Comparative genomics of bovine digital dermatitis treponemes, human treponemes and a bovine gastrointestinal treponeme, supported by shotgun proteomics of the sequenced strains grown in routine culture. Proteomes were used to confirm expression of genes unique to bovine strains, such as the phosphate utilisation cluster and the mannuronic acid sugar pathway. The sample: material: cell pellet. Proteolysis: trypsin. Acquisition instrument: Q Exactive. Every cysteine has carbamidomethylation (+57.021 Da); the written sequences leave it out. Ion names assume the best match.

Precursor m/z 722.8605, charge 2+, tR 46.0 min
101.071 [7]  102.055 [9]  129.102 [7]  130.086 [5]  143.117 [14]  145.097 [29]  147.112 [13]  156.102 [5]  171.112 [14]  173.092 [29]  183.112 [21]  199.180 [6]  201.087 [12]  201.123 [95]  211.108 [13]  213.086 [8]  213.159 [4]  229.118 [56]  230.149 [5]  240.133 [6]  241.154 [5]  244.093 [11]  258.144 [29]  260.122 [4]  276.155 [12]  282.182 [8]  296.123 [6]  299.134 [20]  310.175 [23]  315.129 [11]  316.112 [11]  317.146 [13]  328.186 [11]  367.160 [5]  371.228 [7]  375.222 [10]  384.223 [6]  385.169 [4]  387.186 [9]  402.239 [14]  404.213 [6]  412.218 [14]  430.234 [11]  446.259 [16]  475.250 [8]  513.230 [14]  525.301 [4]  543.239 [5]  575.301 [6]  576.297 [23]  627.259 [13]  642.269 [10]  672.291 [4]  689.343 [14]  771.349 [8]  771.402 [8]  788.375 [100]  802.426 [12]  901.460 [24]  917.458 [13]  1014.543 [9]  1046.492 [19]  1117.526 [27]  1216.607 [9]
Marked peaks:
147.112 y1
276.155 y2
375.222 y3
446.259 y4
575.301 y5
689.343 y6
802.426 y7
917.458 y8
1046.492 y9
1117.526 y10
1216.607 y11
229.118 b2
328.186 b3
129.102 y1-H2O
130.086 y1-NH3
258.144 y2-H2O
211.108 b2-H2O
310.175 b3-H2O
102.055 a1
201.123 a2
143.117 int VA-CO
171.112 int VA
201.087 int AE
244.093 int NE
315.129 int NEA
316.112 int AED
Leading candidate: EVVAEDLNEAVEK
Match probability: 99%
Not ruled out: none found
Modified residues: none | Chemical formula: C61H101N15O25 | Calculated mass: 1443.7093 Da | Error: -2.0 ppm | Matched intensity: 49% | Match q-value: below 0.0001 | From protein: ATP-dependent zinc metalloprotease FtsH (ftsH, A0AA87TEG4) | Residues: 436-448
Probable co-eluting peptide: TASGIIIPDTAQEK, 2+, precursor 722.39. Ions: b2 173.092, b3 260.122, b4 317.146, y3 404.213, y4 475.250, y5 576.297, y7 788.375, y8 901.460, y9 1014.543